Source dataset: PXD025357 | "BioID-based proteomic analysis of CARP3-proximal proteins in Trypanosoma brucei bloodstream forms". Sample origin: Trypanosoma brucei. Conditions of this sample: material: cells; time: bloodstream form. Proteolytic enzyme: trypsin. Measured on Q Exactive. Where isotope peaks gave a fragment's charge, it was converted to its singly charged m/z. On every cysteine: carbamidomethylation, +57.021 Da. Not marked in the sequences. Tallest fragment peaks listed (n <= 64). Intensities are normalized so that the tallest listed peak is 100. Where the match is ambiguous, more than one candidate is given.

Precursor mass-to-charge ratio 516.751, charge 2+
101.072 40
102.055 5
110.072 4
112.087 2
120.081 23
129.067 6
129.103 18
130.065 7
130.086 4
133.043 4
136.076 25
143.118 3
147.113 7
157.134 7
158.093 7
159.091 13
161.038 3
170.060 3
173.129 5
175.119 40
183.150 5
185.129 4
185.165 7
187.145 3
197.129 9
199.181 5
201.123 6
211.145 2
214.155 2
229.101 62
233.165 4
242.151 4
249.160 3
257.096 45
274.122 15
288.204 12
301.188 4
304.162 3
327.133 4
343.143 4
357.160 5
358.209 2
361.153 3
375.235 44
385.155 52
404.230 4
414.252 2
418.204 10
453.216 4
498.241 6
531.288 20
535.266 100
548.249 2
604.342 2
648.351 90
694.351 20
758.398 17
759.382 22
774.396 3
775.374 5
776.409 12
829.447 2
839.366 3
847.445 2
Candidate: no reliable match
Measured neutral mass: 1031.487 Da